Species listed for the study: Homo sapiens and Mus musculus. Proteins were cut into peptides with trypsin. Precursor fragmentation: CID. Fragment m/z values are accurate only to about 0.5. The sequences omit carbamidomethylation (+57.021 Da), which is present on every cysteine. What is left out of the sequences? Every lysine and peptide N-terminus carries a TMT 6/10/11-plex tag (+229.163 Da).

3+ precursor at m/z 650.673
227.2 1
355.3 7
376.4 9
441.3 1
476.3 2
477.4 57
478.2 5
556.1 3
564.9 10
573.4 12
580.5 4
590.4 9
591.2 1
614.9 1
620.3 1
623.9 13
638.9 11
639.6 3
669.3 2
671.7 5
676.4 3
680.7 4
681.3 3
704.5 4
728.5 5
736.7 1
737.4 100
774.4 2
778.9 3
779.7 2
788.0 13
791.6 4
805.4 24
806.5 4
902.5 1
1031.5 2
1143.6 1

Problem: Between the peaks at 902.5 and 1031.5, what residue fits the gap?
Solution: It works out to 129.0, which fits glutamate (E) (residue mass 129.0).

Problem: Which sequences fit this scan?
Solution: CSAQEPEQSNITK
Confidence in the match: 99%

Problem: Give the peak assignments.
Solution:
376.4: y1
477.4: y2
478.2: y2 M+1
573.4: y8++
580.5: b8++
590.4: y3
623.9: b9++
676.4: b4
680.7: b10++
704.5: y4
737.4: y11++ or b11++
778.9: b12-H2O++
788.0: b12++
791.6: y5
805.4: b5
806.5: b5 M+1
902.5: b6
1031.5: b7